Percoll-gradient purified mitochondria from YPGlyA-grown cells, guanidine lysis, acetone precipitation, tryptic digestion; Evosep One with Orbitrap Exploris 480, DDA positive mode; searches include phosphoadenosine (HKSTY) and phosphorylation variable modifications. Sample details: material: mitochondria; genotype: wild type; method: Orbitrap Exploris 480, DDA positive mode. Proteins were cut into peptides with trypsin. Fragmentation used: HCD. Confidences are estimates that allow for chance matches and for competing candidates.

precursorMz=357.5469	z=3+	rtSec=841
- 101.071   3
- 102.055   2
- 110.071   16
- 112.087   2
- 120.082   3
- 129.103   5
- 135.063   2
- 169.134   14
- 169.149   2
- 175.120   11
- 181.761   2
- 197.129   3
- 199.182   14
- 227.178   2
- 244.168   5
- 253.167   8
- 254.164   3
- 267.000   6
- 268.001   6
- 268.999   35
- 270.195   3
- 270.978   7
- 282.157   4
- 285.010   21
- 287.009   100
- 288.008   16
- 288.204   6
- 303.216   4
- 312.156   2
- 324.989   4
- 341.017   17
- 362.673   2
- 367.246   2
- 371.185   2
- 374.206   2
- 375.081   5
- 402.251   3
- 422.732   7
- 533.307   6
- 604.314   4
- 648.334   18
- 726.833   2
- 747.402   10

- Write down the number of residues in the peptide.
  Residues: 9.

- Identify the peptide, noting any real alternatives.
  LIPVDTEKR
Estimated confidence: almost certain

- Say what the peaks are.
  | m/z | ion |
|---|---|
| 102.055 | immonium E |
| 112.087 | immonium R-NH3 |
| 175.120 | y1 |
| 199.182 | a2 |
| 227.178 | b2 |
| 282.157 | y7+++ |
| 303.216 | y2 |
| 374.206 | y6++ |
| 422.732 | y7++ |
| 533.307 | y4 |
| 648.334 | y5 |
| 747.402 | y6 |